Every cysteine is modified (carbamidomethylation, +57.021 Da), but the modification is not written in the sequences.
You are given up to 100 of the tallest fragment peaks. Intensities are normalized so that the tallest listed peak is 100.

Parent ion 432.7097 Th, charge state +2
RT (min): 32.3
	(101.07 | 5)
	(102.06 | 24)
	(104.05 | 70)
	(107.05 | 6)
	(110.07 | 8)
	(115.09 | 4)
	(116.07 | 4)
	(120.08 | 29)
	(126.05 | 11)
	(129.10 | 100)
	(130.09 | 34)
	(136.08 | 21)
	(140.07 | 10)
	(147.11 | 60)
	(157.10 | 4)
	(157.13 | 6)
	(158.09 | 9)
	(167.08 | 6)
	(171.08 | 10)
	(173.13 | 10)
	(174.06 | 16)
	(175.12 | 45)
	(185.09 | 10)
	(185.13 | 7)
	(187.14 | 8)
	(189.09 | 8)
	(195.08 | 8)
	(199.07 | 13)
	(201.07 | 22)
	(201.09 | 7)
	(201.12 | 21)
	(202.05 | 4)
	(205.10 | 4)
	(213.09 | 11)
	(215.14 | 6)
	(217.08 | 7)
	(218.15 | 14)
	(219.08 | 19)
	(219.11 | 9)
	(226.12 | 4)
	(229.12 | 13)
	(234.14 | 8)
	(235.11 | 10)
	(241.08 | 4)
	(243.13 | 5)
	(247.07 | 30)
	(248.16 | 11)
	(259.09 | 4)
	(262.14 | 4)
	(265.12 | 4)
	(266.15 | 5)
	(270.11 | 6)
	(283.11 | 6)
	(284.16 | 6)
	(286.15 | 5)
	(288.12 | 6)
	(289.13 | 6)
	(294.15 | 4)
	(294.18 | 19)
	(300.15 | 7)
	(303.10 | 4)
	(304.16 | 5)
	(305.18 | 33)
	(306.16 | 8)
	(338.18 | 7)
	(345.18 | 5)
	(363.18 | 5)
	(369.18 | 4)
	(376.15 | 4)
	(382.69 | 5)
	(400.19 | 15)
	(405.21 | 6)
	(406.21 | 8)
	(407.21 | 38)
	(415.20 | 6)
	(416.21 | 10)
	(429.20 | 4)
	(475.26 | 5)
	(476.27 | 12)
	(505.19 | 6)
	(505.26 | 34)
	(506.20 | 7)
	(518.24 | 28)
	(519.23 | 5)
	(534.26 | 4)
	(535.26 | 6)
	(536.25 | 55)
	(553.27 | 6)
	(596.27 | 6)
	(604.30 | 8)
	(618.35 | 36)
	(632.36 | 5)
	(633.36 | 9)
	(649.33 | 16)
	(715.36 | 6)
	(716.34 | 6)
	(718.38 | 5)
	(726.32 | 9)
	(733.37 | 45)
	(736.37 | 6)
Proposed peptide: MDLAESAK
Assignment confidence: very high
Could also be: none close
PTMs: none; Theoretical neutral mass: 863.4059 Da; Bonds covered: 6 of 7; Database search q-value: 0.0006; From protein: Elongator complex protein 4 (ELP4, Q96EB1); Neutral mass: 863.405 Da
Fragment assignments: {"147.11": "y1", "218.15": "y2", "305.18": "y3", "505.26": "y5", "618.35": "y6", "733.37": "y7", "247.07": "b2", "129.10": "y1-H2O", "130.09": "y1-NH3", "201.12": "y2-NH3", "416.21": "y4-H2O", "715.36": "y7-H2O", "716.34": "y7-NH3", "219.08": "a2", "270.11": "int(AES-H2O)", "288.12": "int(AES)", "300.15": "int(DLA)", "429.20": "int(DLAE)", "102.06": "immonium E", "104.05": "immonium M"}

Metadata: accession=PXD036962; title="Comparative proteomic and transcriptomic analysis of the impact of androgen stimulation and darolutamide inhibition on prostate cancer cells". Sample species: Homo sapiens. Recorded for this sample: strain: VCaP; material: prostate cancer cell line. Cleavage enzyme: trypsin. Mass spectrometer: Q Exactive Plus. Fragmentation method: HCD.